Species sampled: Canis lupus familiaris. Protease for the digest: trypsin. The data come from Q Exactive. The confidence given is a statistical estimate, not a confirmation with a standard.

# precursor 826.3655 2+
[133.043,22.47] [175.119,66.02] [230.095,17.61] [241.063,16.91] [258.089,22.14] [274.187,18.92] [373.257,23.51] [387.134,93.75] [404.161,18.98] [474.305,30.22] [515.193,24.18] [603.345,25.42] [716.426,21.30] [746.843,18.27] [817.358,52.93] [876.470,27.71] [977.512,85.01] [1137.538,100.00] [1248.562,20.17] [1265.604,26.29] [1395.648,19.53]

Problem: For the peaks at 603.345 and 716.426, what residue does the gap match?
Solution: The peaks are 113.081 apart, matching leucine or isoleucine (L/I) with residue mass 113.084.

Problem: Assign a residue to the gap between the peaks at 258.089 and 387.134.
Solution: The residue mass of glutamate (E) is 129.043, which matches the gap of 129.045.

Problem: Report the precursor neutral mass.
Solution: 1650.716 Da; that is (m/z − 1.00728) times 2.

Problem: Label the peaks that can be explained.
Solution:
y1	175.119
y2	274.187
y3	373.257
y4	474.305
y5	603.345
y6	716.426
y7	876.470
y8	977.512
y9	1137.538
y10	1265.604
b2	258.089
b3	387.134
b4	515.193
y10-NH3	1248.562
a1	133.043
a2	230.095
precursor-H2O²⁺	817.358

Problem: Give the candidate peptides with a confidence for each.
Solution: C[Carbamidomethyl]PEQC[Carbamidomethyl]TC[Carbamidomethyl]LETVVR, high, 99%

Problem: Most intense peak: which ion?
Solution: What appears at m/z 1137.538 is y9, namely the last 9 residues (CTCLETVVR), charge 1+.

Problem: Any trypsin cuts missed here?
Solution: There are none.